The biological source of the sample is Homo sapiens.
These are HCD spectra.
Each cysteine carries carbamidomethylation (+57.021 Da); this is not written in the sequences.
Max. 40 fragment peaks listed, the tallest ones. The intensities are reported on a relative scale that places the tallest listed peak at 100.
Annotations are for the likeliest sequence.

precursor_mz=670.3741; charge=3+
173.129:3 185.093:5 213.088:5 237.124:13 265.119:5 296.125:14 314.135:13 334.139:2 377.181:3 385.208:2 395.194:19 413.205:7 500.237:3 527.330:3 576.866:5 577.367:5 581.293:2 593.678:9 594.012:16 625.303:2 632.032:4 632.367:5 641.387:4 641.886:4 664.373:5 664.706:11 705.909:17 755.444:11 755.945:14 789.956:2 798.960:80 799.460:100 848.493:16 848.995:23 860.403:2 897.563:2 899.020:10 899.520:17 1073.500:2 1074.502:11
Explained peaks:
897.56: y8
527.33: y9(2+)
576.87: y10(2+)
641.39: y11(2+)
705.91: y12(2+)
755.44: y13(2+)
798.96: y14(2+)
848.49: y15(2+)
899.02: y16(2+)
632.03: y17(3+)
213.09: b2
314.14: b3
413.21: b4
500.24: b5
789.96: y14-18(2+)
296.13: b3-18
395.19: b4-18
581.29: b6-18
185.09: a2
385.21: a4
664.37: precursor-18(3+)
664.71: precursor-17(3+)
577.37: y10(2+)+i
632.37: y17(3+)+i
641.89: y11(2+)+i
755.95: y13(2+)+i
799.46: y14(2+)+i
849.00: y15(2+)+i
899.52: y16(2+)+i
Top candidate: DPTVSVEEVRPQITALVR (firm, 99%)
Elemental formula: C87H149N25O29
Calculated monoisotopic mass: 2008.0953 Da
Precursor error: +2.6 ppm
Intensity explained: 85%
Organism: Homo sapiens
Observed mass: 2008.100 Da
Order not shown by the fragments: P11-R18